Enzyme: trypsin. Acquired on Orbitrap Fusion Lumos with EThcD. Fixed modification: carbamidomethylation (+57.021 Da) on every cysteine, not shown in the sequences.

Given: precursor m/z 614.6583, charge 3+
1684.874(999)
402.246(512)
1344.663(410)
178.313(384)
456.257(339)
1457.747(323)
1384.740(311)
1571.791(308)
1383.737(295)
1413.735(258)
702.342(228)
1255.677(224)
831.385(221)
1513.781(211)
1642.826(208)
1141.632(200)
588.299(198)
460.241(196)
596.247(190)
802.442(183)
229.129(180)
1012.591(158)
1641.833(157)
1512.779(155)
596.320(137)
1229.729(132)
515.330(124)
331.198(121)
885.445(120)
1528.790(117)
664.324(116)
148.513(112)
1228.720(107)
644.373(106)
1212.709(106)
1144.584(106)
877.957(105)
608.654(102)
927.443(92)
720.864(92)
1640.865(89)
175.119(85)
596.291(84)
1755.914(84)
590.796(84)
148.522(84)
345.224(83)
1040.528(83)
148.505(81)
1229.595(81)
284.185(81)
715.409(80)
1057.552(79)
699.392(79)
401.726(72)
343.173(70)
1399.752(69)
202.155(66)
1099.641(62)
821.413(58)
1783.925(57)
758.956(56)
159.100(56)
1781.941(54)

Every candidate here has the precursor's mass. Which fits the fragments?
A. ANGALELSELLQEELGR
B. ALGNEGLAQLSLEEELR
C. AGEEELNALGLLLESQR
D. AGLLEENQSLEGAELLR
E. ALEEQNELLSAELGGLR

ALEEQNELLSAELGGLR, option E. In terms of matched b, y, c and z ions, the counts are 8 for A, 8 for B, 8 for C, 5 for D and 34 for E.

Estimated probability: 99%
Peak annotations: 1684.874 [c16], 402.246 [y4], 1344.663 [c12], 1457.747 [c13], 1384.740 [z13+H], 1571.791 [c15], 1383.737 [z13], 702.342 [c6], 1255.677 [z12], 831.385 [c7], 1513.781 [z14+H], 1642.826 [z15+H], 1141.632 [z11], 588.299 [c5], 460.241 [c4], 802.442 [y8], 1012.591 [z10], 1641.833 [z15], 1512.779 [z14], 515.330 [y5], 331.198 [c3], 1528.790 [y14], 644.373 [y6], 1144.584 [c10], 877.957 [z16++], 608.654 [precursor-H2O+++], 927.443 [b8], 175.119 [y1], 1755.914 [z16+H], 345.224 [y3], 1040.528 [b9], 715.409 [y7], 1057.552 [c9], 699.392 [z7], 401.726 [y8++], 1399.752 [y13], 202.155 [c2], 821.413 [z15++], 159.100 [z1]